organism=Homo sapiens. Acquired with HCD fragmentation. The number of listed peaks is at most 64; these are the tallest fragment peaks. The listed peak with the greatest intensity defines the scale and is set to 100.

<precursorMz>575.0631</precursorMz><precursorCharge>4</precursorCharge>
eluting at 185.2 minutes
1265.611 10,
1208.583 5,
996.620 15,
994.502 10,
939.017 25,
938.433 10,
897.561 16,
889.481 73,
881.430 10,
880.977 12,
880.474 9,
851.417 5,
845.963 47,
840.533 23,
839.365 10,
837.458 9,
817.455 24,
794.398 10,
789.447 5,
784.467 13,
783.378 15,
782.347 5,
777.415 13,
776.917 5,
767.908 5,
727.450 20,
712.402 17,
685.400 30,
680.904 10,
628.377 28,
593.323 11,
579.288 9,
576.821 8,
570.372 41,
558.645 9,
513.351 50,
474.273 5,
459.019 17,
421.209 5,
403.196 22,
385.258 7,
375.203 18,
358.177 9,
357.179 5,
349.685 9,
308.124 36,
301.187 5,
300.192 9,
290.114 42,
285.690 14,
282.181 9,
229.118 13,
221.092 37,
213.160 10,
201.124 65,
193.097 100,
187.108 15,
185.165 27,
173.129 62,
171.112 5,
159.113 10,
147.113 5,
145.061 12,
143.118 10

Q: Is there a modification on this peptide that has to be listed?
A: Negative.

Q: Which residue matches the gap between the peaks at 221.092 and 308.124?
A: A difference of 87.032 is observed; it matches serine (S), residue mass 87.032.

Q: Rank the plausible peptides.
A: GYSLVSGGTDNHLVLVDLRPKG
Confidence: 99%

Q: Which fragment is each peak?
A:
| m/z | ion |
|---|---|
| 193.097 | a2 |
| 889.481 | y17 2+ |
| 201.124 | internal SL |
| 173.129 | internal SL-CO |
| 845.963 | y16 2+ |
| 290.114 | b3-H2O |
| 570.372 | y5 |
| 221.092 | b2 |
| 308.124 | b3 |
| 685.400 | y6 |
| 185.165 | internal LV-CO |
| 939.017 | y18 2+ |
| 817.455 | y15 2+ |
| 403.196 | b4-H2O |
| 187.108 | y2-NH3 |
| 996.620 | y9 |
| 285.690 | y5 2+ |
| 229.118 | internal DL |
| 784.467 | y7 |
| 145.061 | internal SG |
| 880.977 | y17-H2O 2+ isotope |
| 593.323 | y17 3+ |
| 213.160 | internal LV |
| 680.904 | y12 2+ |
| 880.474 | y17-H2O 2+ |
| 300.192 | internal SLV |
| 282.181 | internal SLV-H2O |
| 837.458 | y16-NH3 2+ |
| 301.187 | y3 |
| 421.209 | b4 |

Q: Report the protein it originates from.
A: Serine hydroxymethyltransferase, mitochondrial (SHMT2, P34897), residues 369 to 390.

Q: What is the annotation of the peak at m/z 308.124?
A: You are looking at b3 at m/z 308.124, which corresponds to the first 3 residues (GYS), charge 1+.